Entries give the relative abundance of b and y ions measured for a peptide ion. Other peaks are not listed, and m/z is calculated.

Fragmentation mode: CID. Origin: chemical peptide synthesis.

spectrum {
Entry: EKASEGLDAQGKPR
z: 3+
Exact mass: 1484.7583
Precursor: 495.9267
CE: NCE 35
#,ProductMz,int,ion
1,272.172,94,y2
2,293.177,62,y5++
3,328.696,437,y6++
4,329.182,156,b3
5,386.209,156,y7++
6,442.751,62,y8++
7,457.288,187,y4
8,471.262,624,y9++
9,535.783,187,y10++
10,579.299,250,y11++
11,585.347,94,y5
12,614.818,999,y12++
13,656.384,62,y6
14,678.865,31,y13++
15,771.411,31,y7
16,830.389,31,b8
}

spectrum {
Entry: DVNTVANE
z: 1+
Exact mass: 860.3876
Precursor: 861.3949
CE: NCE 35
#,ProductMz,int,ion
1,329.146,32,b3
2,333.140,16,y3
3,430.193,222,b4
4,432.209,63,y4
5,529.262,999,b5
6,533.257,79,y5
7,600.299,682,b6
8,647.299,206,y6
9,714.342,349,b7
}

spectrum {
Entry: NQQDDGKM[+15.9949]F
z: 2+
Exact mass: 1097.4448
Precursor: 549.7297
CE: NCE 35
#,ProductMz,int,ion
1,166.086,64,y1
2,243.109,276,b2
3,249.623,42,y4++
4,313.122,383,y2
5,371.167,85,b3
6,393.672,64,b7++
7,428.679,128,y7++
8,441.217,106,y3
9,467.190,999,b8++
10,486.194,170,b4
11,492.708,319,y8++
12,498.238,489,y4
13,601.221,42,b5
14,613.265,191,y5
15,658.243,42,b6
16,728.292,319,y6
17,786.338,744,b7
18,856.351,404,y7
19,933.373,128,b8
}

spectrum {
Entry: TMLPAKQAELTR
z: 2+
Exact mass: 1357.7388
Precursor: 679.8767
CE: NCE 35
#,ProductMz,int,ion
1,233.095,140,b2
2,276.167,20,y2
3,346.180,50,b3
4,389.251,70,y3
5,423.246,80,y7++
6,458.764,50,y8++
7,507.291,999,y9++
8,514.269,20,b5
9,518.293,40,y4
10,563.833,440,y10++
11,589.330,100,y5
12,629.353,50,y11++
13,642.364,20,b6
14,717.389,250,y6
15,770.423,20,b7
16,841.460,20,b8
17,845.484,120,y7
18,916.521,60,y8
19,970.503,50,b9
20,1013.574,849,y9
21,1083.587,10,b10
22,1126.658,70,y10
23,1184.634,20,b11
}

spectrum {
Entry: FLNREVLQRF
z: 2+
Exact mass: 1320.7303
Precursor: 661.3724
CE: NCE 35
#,ProductMz,int,ion
1,322.187,20,y2
2,450.246,30,y3
3,531.304,50,b4
4,563.330,40,y4
5,578.833,270,b9++
6,587.838,999,y9++
7,759.415,60,b6
8,791.441,60,y6
9,872.499,70,b7
10,1000.557,60,b8
}

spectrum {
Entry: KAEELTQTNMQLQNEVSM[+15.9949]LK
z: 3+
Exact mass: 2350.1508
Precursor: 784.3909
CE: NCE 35
#,ProductMz,int,ion
1,260.197,130,y2
2,286.158,10,b5++
3,297.170,10,y5++
4,329.182,40,b3
5,361.691,30,y6++
6,407.232,180,y3
7,418.713,40,y7++
8,451.235,20,b8++
9,458.225,70,b4
10,482.742,120,y8++
11,494.264,799,y4
12,508.256,110,b9++
13,539.284,250,y9++
14,571.309,300,b5
15,573.777,300,b10++
16,593.333,559,y5
17,603.313,160,y10++
18,637.806,450,b11++
19,668.834,190,y11++
20,672.356,270,b6
21,694.348,679,b12++
22,722.375,410,y6
23,725.855,110,y12++
24,758.377,440,b13++
25,776.379,250,y13++
26,800.415,230,b7
27,815.399,270,b14++
28,836.418,989,y7
29,840.408,180,y14++
30,879.920,669,b15++
31,890.932,300,y15++
32,901.463,180,b8
33,929.454,829,b16++
34,947.474,330,y16++
35,964.477,999,y8
36,972.970,310,b17++
37,1011.995,60,y17++
38,1015.505,330,b9
39,1046.488,410,b18++
40,1076.517,40,y18++
41,1077.561,619,y9
42,1103.030,899,b19++
43,1112.035,40,y19++
44,1146.546,170,b10
45,1205.620,200,y10
46,1274.604,230,b11
47,1336.660,30,y11
48,1387.689,140,b12
49,1515.747,40,b13
}